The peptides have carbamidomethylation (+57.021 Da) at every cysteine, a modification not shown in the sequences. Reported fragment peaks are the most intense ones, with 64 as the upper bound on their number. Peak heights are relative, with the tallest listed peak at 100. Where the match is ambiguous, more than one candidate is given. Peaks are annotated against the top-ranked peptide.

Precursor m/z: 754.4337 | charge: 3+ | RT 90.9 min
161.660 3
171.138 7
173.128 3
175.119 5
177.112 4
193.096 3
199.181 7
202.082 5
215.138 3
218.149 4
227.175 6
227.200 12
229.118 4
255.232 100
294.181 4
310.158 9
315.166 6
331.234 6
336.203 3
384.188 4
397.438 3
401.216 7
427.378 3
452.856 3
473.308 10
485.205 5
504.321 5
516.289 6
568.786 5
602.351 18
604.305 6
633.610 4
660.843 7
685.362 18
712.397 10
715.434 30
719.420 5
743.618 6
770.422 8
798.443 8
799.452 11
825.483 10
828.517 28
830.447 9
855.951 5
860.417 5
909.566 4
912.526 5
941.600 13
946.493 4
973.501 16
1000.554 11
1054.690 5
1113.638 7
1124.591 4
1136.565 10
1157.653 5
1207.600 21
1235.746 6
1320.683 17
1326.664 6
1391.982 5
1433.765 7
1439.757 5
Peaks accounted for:
| m/z | ion |
|---|---|
| 218.149 | y2+ |
| 331.234 | y3+ |
| 473.308 | y5+ |
| 602.351 | y6+ |
| 715.434 | y7+ |
| 828.517 | y8+ |
| 941.600 | y9+ |
| 1054.690 | y10+ |
| 860.417 | b7+ |
| 973.501 | b8+ |
| 1136.565 | b9+ |
| 568.786 | b9++ |
| 1207.600 | b10+ |
| 604.305 | b10++ |
| 1320.683 | b11+ |
| 660.843 | b11++ |
| 1433.765 | b12+ |
Possible peptides:
1) KLLEECSLYALLILEAALAK - 99%
Modified residues: only the fixed ones
Theoretical neutral mass: 2260.2752 Da
Intensity explained: 35%
Bond coverage: 11 of 19
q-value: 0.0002
Protein: Nuclear pore complex protein Nup205 (Nup205, Q8IQV9)
Location: 841-860
Protein's organism: Drosophila melanogaster
Measured neutral mass: 2260.279 Da
Residues whose order the peaks leave open: K1-S7, A19-K20
Looks chimeric with: SNILDSICFVLGISNLQNVR (3+), giving y1+ 175.119, b2+ 202.082, b3+ 315.166, y4+ 516.289, y7+ 830.447, y9+ 1000.554, y10+ 1113.638

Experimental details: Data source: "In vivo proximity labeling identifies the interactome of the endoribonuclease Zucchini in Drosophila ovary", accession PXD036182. Source species: Drosophila melanogaster. TurboID proximity labeling in Drosophila ovaries was used to map the proximal proteome of the piRNA biogenesis endoribonuclease Zucchini (Zuc). Biotinylated peptides from ovaries expressing Zuc-TurboID were compared with a control TurboID construct, here a nuclear export signal (NES) TurboID. Sample details: material: ovary; extract: streptavidin-enriched biotinylated peptides. Proteolysis was carried out with trypsin. Acquisition details: instrument Orbitrap Eclipse, fragmentation HCD.